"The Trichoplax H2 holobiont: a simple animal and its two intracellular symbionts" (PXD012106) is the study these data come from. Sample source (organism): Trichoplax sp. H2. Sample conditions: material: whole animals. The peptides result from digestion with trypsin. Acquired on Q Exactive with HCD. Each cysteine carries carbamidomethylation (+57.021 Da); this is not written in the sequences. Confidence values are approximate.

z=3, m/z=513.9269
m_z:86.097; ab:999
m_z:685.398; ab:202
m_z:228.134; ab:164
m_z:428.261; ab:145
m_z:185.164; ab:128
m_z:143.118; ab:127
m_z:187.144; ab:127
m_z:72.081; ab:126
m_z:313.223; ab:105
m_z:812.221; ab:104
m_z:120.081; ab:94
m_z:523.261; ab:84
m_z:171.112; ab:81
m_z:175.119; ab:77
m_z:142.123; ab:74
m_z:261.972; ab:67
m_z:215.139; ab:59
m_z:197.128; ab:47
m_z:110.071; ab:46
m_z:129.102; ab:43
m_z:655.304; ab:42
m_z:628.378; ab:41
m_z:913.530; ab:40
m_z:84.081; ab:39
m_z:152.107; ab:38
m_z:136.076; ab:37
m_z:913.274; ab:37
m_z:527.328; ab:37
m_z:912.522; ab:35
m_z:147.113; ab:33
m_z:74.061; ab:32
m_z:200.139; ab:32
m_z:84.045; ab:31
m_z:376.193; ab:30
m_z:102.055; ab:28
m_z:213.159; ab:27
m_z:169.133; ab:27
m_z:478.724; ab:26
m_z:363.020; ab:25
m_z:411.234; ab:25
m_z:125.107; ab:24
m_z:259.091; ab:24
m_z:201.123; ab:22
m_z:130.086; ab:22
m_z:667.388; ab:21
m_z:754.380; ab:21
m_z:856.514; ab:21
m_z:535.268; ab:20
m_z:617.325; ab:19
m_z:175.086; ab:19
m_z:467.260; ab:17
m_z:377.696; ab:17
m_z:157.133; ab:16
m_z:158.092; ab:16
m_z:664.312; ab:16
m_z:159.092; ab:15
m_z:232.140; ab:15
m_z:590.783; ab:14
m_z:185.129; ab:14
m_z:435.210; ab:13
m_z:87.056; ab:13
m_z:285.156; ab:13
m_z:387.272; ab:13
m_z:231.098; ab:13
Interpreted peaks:
y1 +R: 175.119
y3 +VI: 387.272
y5 +DD: 617.325
y6 +H: 754.380
y6^2+: 377.696
y7^2+ +D: 435.210
y8^2+ +S: 478.724
y9^2+ +L: 535.268
y11^2+ +EE: 664.312
b2 +LV: 213.159
y1-NH3: 158.092
y10-H2O^2+: 590.783
y11-H2O^2+: 655.304
a2: 185.164
int. LS: 201.123
int. EE-CO: 231.098
int. EE: 259.091
immonium V: 72.081
immonium E-H2O: 84.045
immonium L/I: 86.097
immonium E: 102.055
immonium H: 110.071
Peptide candidates:
  LVEELSDHDDVIR, 99%
Modified residues: none
Precursor error: +0.8 ppm
Intensity explained: 44%
Source protein: Transcriptional regulatory protein (TRIADDRAFT_50096, B3RTD7)
Protein positions: 211-223
Precursor neutral mass: 1538.759 Da